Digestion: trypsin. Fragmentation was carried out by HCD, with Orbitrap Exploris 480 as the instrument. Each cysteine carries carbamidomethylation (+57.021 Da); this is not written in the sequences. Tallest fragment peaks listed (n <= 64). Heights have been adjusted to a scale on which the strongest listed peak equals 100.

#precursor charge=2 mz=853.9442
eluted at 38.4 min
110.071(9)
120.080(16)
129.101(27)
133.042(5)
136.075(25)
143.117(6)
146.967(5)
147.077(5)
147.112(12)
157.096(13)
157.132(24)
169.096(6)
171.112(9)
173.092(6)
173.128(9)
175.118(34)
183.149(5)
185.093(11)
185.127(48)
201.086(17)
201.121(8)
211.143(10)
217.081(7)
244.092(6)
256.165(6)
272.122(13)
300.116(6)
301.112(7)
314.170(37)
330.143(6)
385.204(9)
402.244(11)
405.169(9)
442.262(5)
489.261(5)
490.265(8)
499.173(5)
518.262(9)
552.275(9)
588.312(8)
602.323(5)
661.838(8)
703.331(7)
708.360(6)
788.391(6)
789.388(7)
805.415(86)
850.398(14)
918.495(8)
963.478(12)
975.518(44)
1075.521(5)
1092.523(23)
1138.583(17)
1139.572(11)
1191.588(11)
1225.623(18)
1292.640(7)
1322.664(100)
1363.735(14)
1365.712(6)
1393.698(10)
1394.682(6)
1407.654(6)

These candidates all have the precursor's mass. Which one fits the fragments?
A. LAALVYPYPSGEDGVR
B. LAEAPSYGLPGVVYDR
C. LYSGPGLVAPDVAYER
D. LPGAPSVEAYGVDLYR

LAEAPSYGLPGVVYDR, choice B. In terms of matched b and y ions, the counts are 3 for A, 14 for B, 2 for C and 2 for D.

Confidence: confident, 99%
Ions assigned:
ion	m/z
y12	1322.66
y7	805.42
b2	185.13
y9	975.52
b3	314.17
y1	175.12
GV-CO internal	129.10
immonium Y	136.08
a2	157.13
y11	1225.62
y10	1138.58
AE internal	201.09
AEA internal	272.12
GV internal	157.10
PS internal	185.09
y13	1393.70
LP internal	211.14
GL internal	171.11
b4	385.20
y4	552.28
y8	918.50
y12++	661.84
GVV internal	256.17
AE-CO internal	173.09
y7-NH3	788.39
GL-CO internal	143.12
y6	708.36
AP internal	169.10
LP-CO internal	183.15